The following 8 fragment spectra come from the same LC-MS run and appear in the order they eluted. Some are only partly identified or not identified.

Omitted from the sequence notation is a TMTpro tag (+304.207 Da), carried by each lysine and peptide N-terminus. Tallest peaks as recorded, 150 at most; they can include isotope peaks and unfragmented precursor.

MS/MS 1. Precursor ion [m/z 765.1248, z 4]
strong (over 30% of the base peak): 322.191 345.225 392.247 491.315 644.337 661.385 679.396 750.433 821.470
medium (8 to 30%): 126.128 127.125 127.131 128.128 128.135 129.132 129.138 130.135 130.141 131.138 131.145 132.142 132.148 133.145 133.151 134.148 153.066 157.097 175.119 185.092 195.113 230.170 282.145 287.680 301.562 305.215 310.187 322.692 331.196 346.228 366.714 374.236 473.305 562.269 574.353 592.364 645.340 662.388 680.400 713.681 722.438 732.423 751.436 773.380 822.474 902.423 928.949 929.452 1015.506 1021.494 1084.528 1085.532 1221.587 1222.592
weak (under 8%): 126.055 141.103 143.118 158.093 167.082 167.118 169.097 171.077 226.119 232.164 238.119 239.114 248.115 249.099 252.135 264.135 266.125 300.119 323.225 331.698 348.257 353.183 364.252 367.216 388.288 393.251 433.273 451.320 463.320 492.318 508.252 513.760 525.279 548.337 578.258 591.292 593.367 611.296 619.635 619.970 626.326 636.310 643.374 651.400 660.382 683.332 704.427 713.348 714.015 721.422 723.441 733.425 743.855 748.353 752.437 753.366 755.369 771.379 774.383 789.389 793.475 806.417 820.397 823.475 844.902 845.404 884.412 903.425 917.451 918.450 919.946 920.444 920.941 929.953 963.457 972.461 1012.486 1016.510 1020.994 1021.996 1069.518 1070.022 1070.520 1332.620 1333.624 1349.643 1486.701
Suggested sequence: SVTSAAPPSPAT(+79.97)THQHSLEEPSN(+0.98)GIR as its M+1 isotope 0.90
Formula: C120[13C]7H204N35[15N]2O48P
Peak annotations: reporter at 126.128, reporter at 127.125, reporter at 127.131, reporter at 128.128, reporter at 128.135, reporter at 129.132, reporter at 129.138, reporter at 130.135, reporter at 130.141, reporter at 131.138, reporter at 131.145, reporter at 132.142, reporter at 132.148, reporter at 133.145, reporter at 133.151, reporter at 134.148, internal-AP-CO at 141.103, internal-PS-CO at 157.097, y1-NH3 at 158.093, internal-PS-H2O at 167.082, internal-PP-CO at 167.118, internal-AP at 169.097, y1 at 175.119, internal-PS at 185.092, internal-PP at 195.113, internal-TH at 239.114, internal-PPS-H2O at 264.135, internal-HQ at 266.125, internal-PPS at 282.145, internal-PSN(+0.98) at 300.119, intact tag at 305.215, y3 at 345.225, y3 13C at 346.228, internal-APPS at 353.183, a1 at 364.252, b1 at 392.247, b1 13C at 393.251, a2 at 463.320, b2-H2O at 473.305, b2 at 491.315, b2 13C at 492.318, y9++ at 508.252, b3-H2O at 574.353, b3 at 592.364, b3 13C at 593.367, y11-H2O++ at 611.296, y6-H2O at 626.326, y6 at 644.337, y6 13C at 645.340, a4 at 651.400, b4-H2O at 661.385, b4-H2O 13C at 662.388, b4 at 679.396, b4 13C at 680.400, a5 at 722.438, a5 13C at 723.441, b5-H2O at 732.423, b5-H2O 13C at 733.425, y13-H2O++ at 743.855, b5 at 750.433, b5 13C at 751.436, b5 13C2 at 752.437, y7-H2O at 755.369, y7 at 773.380, y7 13C at 774.383, a6 at 793.475, b6 at 821.470, b6 13C at 822.474, b6 13C2 at 823.475, y15-H3PO4++ at 844.902, y15-H3PO4++ 13C at 845.404, y8-H2O at 884.412, y8 at 902.423, y8 13C at 903.425, y17-H3PO4++ at 928.949, y17-H3PO4++ 13C at 929.452, y17-H3PO4++ 13C2 at 929.953, y18-H3PO4++ at 972.461, b17-H2O++ at 1012.486, y9 at 1015.506, y9 13C at 1016.510, y19-H3PO4++ at 1020.994, y19-H3PO4++ 13C at 1021.494, y19-H3PO4++ 13C2 at 1021.996, b18-NH3++ at 1069.518, b18-NH3++ 13C at 1070.022, b18-NH3++ 13C2 at 1070.520, y10-H2O at 1084.528, y10-H2O 13C at 1085.532, y11-H2O at 1221.587, y11-H2O 13C at 1222.592, y12-H2O at 1349.643, y13-H2O at 1486.701

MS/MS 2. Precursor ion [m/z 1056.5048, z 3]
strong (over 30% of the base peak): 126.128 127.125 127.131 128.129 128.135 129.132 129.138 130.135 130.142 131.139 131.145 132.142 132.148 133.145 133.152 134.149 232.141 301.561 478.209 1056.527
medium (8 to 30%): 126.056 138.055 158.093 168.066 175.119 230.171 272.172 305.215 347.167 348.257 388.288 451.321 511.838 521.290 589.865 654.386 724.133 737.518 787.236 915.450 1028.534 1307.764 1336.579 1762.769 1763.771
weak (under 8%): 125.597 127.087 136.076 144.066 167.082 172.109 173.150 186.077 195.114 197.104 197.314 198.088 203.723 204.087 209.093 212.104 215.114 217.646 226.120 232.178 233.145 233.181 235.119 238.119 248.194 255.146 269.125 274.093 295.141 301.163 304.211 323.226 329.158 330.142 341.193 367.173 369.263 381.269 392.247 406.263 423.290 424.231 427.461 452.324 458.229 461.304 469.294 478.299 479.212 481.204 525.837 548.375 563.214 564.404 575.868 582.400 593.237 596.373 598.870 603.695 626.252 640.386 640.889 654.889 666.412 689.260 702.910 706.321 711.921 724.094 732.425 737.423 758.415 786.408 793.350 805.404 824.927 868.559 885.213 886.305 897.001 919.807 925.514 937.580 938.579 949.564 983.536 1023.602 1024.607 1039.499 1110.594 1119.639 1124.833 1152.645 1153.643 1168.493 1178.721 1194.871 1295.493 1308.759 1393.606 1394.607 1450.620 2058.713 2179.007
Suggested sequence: KMSLQEPS(+79.97)QGGPASSSNSLDMN(+0.98)GR 0.45; else none of these 0.55
Peak annotations: reporter at 126.128, reporter at 127.125, reporter at 127.131, reporter at 128.129, reporter at 128.135, reporter at 129.132, reporter at 129.138, reporter at 130.135, reporter at 130.142, reporter at 131.139, reporter at 131.145, reporter at 132.142, reporter at 132.148, reporter at 133.145, reporter at 133.152, reporter at 134.149, y1-NH3 at 158.093, y1 at 175.119, internal-GGP at 212.104, y2-NH3 at 215.114, internal-GPA at 226.120, y2 at 232.141, y2 13C at 233.145, intact tag at 305.215, y3-H2O at 329.158, y3-NH3 at 330.142, y3 at 347.167, b1++ at 369.263, internal-SLQE at 458.229, b3-H2O++ at 469.294, y4 at 478.209, b3++ at 478.299, y4 13C at 479.212, b4-H2O++ at 525.837, b5-H2O++ at 589.865, y5 at 593.237, b5++ at 598.870, b6-H2O++ at 654.386, b6-H2O++ 13C at 654.889, b7-H2O++ at 702.910, y6 at 706.321, b7++ at 711.921, b1 at 737.518, b8-H2O++ at 786.408, y7 at 793.350, b2 at 868.559, b3-H2O at 937.580, b3-H2O 13C at 938.579, y11 at 1168.493, b5-H2O at 1178.721, b6-H2O at 1307.764, b6-H2O 13C at 1308.759, y13 at 1336.579, y14 at 1393.606, y14 13C at 1394.607, y15 at 1450.620

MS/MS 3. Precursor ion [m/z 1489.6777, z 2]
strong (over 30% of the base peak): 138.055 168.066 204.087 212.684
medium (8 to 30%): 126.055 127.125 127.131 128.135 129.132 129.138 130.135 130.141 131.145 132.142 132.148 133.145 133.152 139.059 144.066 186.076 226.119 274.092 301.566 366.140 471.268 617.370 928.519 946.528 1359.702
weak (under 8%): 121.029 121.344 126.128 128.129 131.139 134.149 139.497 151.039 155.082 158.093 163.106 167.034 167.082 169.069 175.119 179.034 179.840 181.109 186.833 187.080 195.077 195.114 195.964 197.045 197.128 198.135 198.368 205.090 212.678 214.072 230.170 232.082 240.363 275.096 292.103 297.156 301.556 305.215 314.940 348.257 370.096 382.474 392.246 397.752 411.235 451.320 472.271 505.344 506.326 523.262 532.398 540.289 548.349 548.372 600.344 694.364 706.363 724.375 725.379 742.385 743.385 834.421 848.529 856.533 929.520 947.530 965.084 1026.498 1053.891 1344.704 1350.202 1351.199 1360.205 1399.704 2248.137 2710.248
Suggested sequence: SRS(+79.97)PVDSPVPASM(+15.99)FAPEPSS(+79.97)PGAAR as its M+1 isotope 0.75; else SRS(+79.97)PVDSPVPAS(+79.97)M(+15.99)FAPEPSSPGAAR as its M+1 isotope 0.05; else none of these 0.20
The peaks do not settle the modification site.
Peak annotations, taking the likeliest candidate: reporter at 126.128, reporter at 127.125, reporter at 127.131, reporter at 128.129, reporter at 128.135, reporter at 129.132, reporter at 129.138, reporter at 130.135, reporter at 130.141, reporter at 131.139, reporter at 131.145, reporter at 132.142, reporter at 132.148, reporter at 133.145, reporter at 133.152, reporter at 134.149, y1-NH3 at 158.093, y1 at 175.119, intact tag at 305.215, b1 at 392.246, y5 at 471.268, y5 13C at 472.271, y6-H3PO4 at 540.289, b2 at 548.349, b3-H3PO4 at 617.370, y8-H3PO4 at 724.375, y8-H3PO4 13C at 725.379, b6-H3PO4 at 928.519, b6-H3PO4 13C at 929.520, b6 at 1026.498

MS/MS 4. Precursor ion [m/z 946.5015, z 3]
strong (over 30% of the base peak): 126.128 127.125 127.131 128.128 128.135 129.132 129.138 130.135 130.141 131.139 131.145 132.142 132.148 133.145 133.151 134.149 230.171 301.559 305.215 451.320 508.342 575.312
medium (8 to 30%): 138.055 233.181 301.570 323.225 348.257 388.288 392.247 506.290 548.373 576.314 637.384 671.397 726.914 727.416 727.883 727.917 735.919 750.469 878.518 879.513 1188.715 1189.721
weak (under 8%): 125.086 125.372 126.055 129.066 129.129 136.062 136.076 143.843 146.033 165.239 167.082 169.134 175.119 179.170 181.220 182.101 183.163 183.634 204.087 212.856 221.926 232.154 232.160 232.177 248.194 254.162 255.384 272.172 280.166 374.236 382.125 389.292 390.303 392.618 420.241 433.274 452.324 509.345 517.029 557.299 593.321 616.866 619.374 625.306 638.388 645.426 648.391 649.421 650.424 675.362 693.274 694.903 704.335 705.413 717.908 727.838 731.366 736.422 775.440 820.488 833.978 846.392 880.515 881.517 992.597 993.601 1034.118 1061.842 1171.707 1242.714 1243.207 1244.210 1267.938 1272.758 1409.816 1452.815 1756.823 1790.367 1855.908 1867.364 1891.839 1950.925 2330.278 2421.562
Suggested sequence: SNS(+79.97)PQKHT(+79.97)PVLELEGK as its M+1 isotope 0.99
Formula: C100[13C]21H203N25[15N]6O41P2
Peak annotations: reporter at 126.128, reporter at 127.125, reporter at 127.131, reporter at 128.128, reporter at 128.135, reporter at 129.129, reporter at 129.132, reporter at 129.138, reporter at 130.135, reporter at 130.141, reporter at 131.139, reporter at 131.145, reporter at 132.142, reporter at 132.148, reporter at 133.145, reporter at 133.151, reporter at 134.149, intact tag at 305.215, b1 at 392.247, y1 at 451.320, y1 13C at 452.324, b2 at 506.290, y2 at 508.342, y2 13C at 509.345, b3-H3PO4 at 575.312, b3-H3PO4 13C at 576.314, b6-H3PO4++ at 616.866, y3-H2O at 619.374, y3 at 637.384, y3 13C at 638.388, y4 at 750.469, y6 at 992.597, y6 13C at 993.601, y8 at 1188.715, y8 13C at 1189.721

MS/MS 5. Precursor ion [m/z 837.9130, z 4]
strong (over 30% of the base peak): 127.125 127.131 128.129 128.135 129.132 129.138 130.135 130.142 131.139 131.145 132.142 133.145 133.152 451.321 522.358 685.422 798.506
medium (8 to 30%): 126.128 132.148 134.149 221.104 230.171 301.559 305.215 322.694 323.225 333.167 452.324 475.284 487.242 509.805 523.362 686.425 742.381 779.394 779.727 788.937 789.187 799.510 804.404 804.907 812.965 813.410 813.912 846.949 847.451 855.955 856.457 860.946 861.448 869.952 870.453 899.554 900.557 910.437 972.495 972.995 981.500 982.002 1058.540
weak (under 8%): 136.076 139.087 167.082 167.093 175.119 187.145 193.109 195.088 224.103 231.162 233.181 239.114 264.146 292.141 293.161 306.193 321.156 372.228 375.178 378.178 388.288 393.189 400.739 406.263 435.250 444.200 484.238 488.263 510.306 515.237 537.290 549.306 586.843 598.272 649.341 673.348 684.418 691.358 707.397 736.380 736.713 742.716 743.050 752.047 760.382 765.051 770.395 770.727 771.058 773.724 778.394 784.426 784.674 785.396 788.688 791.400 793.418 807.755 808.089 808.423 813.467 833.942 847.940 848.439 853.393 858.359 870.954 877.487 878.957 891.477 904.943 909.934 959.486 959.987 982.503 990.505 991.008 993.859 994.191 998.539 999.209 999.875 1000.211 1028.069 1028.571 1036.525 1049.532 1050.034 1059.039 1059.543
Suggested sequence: TS(+79.97)SESIYSRPGSSIPGS(+79.97)PGHTIYAK as its M+1 isotope 0.60; else TSS(+79.97)ESIYSRPGSSIPGS(+79.97)PGHTIYAK as its M+1 isotope 0.25; else none of these 0.15
The peaks do not settle the modification site.
Peak annotations, taking the likeliest candidate: reporter at 126.128, reporter at 127.125, reporter at 127.131, reporter at 128.129, reporter at 128.135, reporter at 129.132, reporter at 129.138, reporter at 130.135, reporter at 130.142, reporter at 131.139, reporter at 131.145, reporter at 132.142, reporter at 132.148, reporter at 133.145, reporter at 133.152, reporter at 134.149, imm. Y at 136.076, internal-GH-CO at 167.093, internal-GH at 195.088, internal-HT-H2O at 221.104, internal-HT at 239.114, internal-PGH at 292.141, intact tag at 305.215, internal-PGHT at 393.189, b1 at 406.263, y1 at 451.321, y1 13C at 452.324, b2-H3PO4 at 475.284, y6-H2O++ at 509.805, y6-H2O++ 13C at 510.306, y2 at 522.358, y2 13C at 523.362, y8-H2O++ at 586.843, b9-H3PO4++ at 649.341, y3 at 685.422, y3 13C at 686.425, b4-H3PO4 at 691.358, y11-H3PO4++ at 707.397, b5-H3PO4 at 778.394, b5-H3PO4 13C at 779.394, y4 at 798.506, y4 13C at 799.510, b13-H3PO4++ at 813.410, b13-H3PO4++ 13C at 813.912, b13-H2O++ at 853.393, b5-H2O at 858.359, b14-H3PO4++ at 869.952, b14-H3PO4++ 13C at 870.453, b14-H3PO4++ 13C2 at 870.954, b6-H3PO4 at 891.477, y5 at 899.554, y5 13C at 900.557, b14-H2O++ at 909.934, b14-H2O++ 13C at 910.437

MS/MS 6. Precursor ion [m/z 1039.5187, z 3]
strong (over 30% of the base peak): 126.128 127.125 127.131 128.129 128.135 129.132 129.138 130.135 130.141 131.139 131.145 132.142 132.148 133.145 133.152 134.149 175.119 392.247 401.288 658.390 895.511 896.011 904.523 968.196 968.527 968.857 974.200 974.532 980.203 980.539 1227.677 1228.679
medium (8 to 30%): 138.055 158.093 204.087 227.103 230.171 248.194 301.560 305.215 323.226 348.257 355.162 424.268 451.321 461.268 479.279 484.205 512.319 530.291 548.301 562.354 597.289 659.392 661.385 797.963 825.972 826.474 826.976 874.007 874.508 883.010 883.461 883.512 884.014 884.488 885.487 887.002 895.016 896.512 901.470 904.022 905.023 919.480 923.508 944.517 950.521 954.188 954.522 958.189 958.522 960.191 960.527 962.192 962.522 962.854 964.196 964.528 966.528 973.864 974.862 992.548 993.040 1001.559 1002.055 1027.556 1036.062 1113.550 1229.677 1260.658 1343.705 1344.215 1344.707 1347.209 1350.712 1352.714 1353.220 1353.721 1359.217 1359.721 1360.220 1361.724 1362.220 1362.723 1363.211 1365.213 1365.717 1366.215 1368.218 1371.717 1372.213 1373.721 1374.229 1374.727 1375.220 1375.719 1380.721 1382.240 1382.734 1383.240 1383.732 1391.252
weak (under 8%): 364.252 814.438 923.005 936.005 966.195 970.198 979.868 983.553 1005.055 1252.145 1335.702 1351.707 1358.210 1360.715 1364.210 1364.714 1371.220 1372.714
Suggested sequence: SSS(+79.97)LGNS(+79.97)PDRGPLRPFVPEQELLR as its M+1 isotope 0.95
Formula: C123[13C]7H214N36[15N]2O46P2
Peak annotations: reporter at 126.128, reporter at 127.125, reporter at 127.131, reporter at 128.129, reporter at 128.135, reporter at 129.132, reporter at 129.138, reporter at 130.135, reporter at 130.141, reporter at 131.139, reporter at 131.145, reporter at 132.142, reporter at 132.148, reporter at 133.145, reporter at 133.152, reporter at 134.149, y1-NH3 at 158.093, y1 at 175.119, intact tag at 305.215, internal-PEQ at 355.162, a1 at 364.252, b1 at 392.247, y3 at 401.288, internal-RGPL at 424.268, b2-H2O at 461.268, b2 at 479.279, internal-PEQE at 484.205, y4-H2O at 512.319, b3-H3PO4 at 548.301, internal-PEQEL at 597.289, y5 at 658.390, y5 13C at 659.392, b4-H3PO4 at 661.385, y14++ at 825.972, y14++ 13C at 826.474, y14++ 13C2 at 826.976, y7 at 884.488, y7 13C at 885.487, y15-H2O++ at 895.016, y15-NH3++ at 895.511, y15-NH3++ 13C at 896.011, y15-NH3++ 13C2 at 896.512, y15++ at 904.022, y15++ 13C at 904.523, y15++ 13C2 at 905.023, y8 at 983.553, y10 at 1227.677, y10 13C at 1228.679, y10 13C2 at 1229.677

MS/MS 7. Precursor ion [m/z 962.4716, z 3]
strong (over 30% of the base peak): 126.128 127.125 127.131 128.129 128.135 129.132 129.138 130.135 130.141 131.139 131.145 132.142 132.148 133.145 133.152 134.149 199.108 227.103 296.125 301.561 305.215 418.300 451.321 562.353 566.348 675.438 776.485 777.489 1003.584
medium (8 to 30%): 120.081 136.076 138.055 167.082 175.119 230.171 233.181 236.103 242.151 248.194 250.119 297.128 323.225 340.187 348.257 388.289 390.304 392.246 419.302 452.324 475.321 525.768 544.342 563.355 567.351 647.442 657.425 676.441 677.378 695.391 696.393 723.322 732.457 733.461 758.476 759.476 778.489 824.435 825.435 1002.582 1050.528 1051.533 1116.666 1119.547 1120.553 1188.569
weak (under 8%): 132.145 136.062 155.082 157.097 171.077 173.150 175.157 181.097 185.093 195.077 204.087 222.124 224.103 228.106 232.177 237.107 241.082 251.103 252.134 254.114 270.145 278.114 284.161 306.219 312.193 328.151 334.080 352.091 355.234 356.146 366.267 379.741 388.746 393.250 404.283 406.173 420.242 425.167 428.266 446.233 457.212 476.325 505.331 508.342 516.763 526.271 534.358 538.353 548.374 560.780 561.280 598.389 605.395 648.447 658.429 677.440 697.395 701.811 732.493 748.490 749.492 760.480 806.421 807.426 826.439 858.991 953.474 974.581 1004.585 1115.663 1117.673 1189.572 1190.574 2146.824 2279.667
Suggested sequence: LGSLTPEIVST(+79.97)PSS(+79.97)PEEEDK as its M+2 isotope 0.45; else LGSLTPEIVSTPS(+79.97)S(+79.97)PEEEDK as its M+2 isotope 0.20; else LGSLTPEIVS(+79.97)TPSS(+79.97)PEEEDK as its M+2 isotope 0.15; else LGSLTPEIVS(+79.97)T(+79.97)PSSPEEEDK as its M+2 isotope 0.10
The peaks do not settle the modification site.
Peak annotations, taking the likeliest candidate: reporter at 126.128, reporter at 127.125, reporter at 127.131, reporter at 128.129, reporter at 128.135, reporter at 129.132, reporter at 129.138, reporter at 130.135, reporter at 130.141, reporter at 131.139, reporter at 131.145, reporter at 132.142, reporter at 132.145, reporter at 132.148, reporter at 133.145, reporter at 133.152, reporter at 134.149, internal-PS-CO at 157.097, internal-PS-H2O at 167.082, internal-TP-H2O at 181.097, internal-PS at 185.093, internal-TP at 199.108, internal-PE at 227.103, internal-PE 13C at 228.106, intact tag at 305.215, intact tag 13C at 306.219, internal-LTP at 312.193, internal-TPE at 328.151, internal-PSS(+79.97)-H2O at 334.080, internal-PEI at 340.187, internal-PSS(+79.97) at 352.091, internal-PEE at 356.146, a1 at 390.304, b1 at 418.300, b1 13C at 419.302, y1 at 451.321, y1 13C at 452.324, b2 at 475.321, b2 13C at 476.325, y6-H2O++ at 516.763, y6++ at 525.768, y6++ 13C at 526.271, a3 at 534.358, b3-H2O at 544.342, b3 at 562.353, b3 13C at 563.355, y2 at 566.348, y2 13C at 567.351, a4 at 647.442, a4 13C at 648.447, b4-H2O at 657.425, b4-H2O 13C at 658.429, b4 at 675.438, b4 13C at 676.441, y3-H2O at 677.378, b4 13C2 at 677.440, y3 at 695.391, y3 13C at 696.393, y3 13C2 at 697.395, a5 at 748.490, a5 13C at 749.492, b5-H2O at 758.476, b5-H2O 13C at 759.476, b5-H2O 13C2 at 760.480, b5 at 776.485, b5 13C at 777.489, b5 13C2 at 778.489, y4-H2O at 806.421, y4-H2O 13C at 807.426, y4 at 824.435, y4 13C at 825.435, y4 13C2 at 826.439, y5 at 953.474, a7 at 974.581, b7 at 1002.582, b7 13C at 1003.584, b7 13C2 at 1004.585, y6 at 1050.528, y6 13C at 1051.533, b8 at 1115.663, b8 13C at 1116.666, b8 13C2 at 1117.673, y7-H3PO4 at 1119.547, y7-H3PO4 13C at 1120.553

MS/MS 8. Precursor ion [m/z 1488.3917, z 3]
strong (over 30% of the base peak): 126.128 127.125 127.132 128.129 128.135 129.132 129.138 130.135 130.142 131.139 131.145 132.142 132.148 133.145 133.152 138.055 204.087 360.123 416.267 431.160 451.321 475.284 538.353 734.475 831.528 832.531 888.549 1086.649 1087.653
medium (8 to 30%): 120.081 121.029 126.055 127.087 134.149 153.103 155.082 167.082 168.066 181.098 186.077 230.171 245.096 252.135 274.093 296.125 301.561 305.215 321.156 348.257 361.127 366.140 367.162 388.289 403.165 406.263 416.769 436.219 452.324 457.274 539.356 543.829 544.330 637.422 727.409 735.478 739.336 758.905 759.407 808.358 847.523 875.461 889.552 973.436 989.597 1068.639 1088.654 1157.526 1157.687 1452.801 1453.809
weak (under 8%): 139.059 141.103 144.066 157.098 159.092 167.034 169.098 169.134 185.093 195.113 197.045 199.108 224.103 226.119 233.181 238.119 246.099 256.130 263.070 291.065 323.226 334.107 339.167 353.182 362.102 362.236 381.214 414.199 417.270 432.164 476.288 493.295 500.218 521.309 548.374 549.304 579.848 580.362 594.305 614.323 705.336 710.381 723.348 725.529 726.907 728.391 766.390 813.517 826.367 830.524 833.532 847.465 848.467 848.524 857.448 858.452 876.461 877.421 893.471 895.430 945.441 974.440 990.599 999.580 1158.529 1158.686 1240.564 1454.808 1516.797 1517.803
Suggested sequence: TS(+79.97)PSSFPSPSTQPPGPSWTATFDTVPM(+15.99)DAPTGPPVSK as its M+2 isotope 0.65; else TSPS(+79.97)SFPSPSTQPPGPSWTATFDTVPM(+15.99)DAPTGPPVSK as its M+2 isotope 0.20; else none of these 0.15
The peaks do not settle the modification site.
Peak annotations, taking the likeliest candidate: imm. F at 120.081, reporter at 126.128, internal-PG-CO at 127.087, reporter at 127.125, reporter at 127.132, reporter at 128.129, reporter at 128.135, reporter at 129.132, reporter at 129.138, reporter at 130.135, reporter at 130.142, reporter at 131.139, reporter at 131.145, reporter at 132.142, reporter at 132.148, reporter at 133.145, reporter at 133.152, reporter at 134.149, internal-AP-CO at 141.103, internal-PG at 155.082, internal-PS-CO at 157.098, imm. W at 159.092, internal-PS-H2O at 167.082, internal-AP at 169.098, internal-PT-H2O at 181.098, internal-PS at 185.093, internal-PP at 195.113, internal-PT at 199.108, internal-QP at 226.119, internal-PTG-H2O at 238.119, internal-PM(+15.99) at 245.096, internal-PM(+15.99) 13C at 246.099, internal-PPG at 252.135, internal-PTG at 256.130, internal-M(+15.99)D at 263.070, intact tag at 305.215, internal-M(+15.99)DA at 334.107, internal-PGPS at 339.167, internal-PTGP at 353.182, internal-PM(+15.99)D at 360.123, internal-PM(+15.99)D 13C at 361.127, internal-PPVS at 381.214, b1 at 406.263, internal-PSTQ at 414.199, y5++ at 416.267, y5++ 13C at 416.769, y5++ 13C2 at 417.270, internal-PM(+15.99)DA at 431.160, internal-PM(+15.99)DA 13C at 432.164, internal-PPGPS at 436.219, y1 at 451.321, y1 13C at 452.324, b2-H3PO4 at 475.284, b2-H3PO4 13C at 476.288, y2 at 538.353, y2 13C at 539.356, y8++ at 543.829, y8++ 13C at 544.330, internal-PTGPPV at 549.304, y3 at 637.422, y11++ at 710.381, y12-CH4SO++ at 726.907, y12-CH4SO++ 13C at 727.409, y4 at 734.475, y4 13C at 735.478, b4-H2O at 739.336, y12++ at 758.905, y12++ 13C at 759.407, y5-H2O at 813.517, b5-H2O at 826.367, y5 at 831.528, y5 13C at 832.531, y5 13C2 at 833.532, y6 at 888.549, y6 13C at 889.552, b6-H3PO4 at 893.471, b6-H2O at 973.436, b6-H2O 13C at 974.440, y7 at 989.597, y7 13C at 990.599, y8-H2O at 1068.639, y8 at 1086.649, y8 13C at 1087.653, y8 13C2 at 1088.654, b8-H2O at 1157.526, y9 at 1157.687, b8-H2O 13C at 1158.529, y9 13C at 1158.686, y12-CH4SO at 1452.801, y12-CH4SO 13C at 1453.809, y12-CH4SO 13C2 at 1454.808, y12 at 1516.797, y12 13C at 1517.803

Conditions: Organism of origin: Mus musculus. Sample details: material: brain. Peptides were generated by digestion with trypsin. Tandem mass spectra were obtained on Q Exactive HF by means of HCD fragmentation.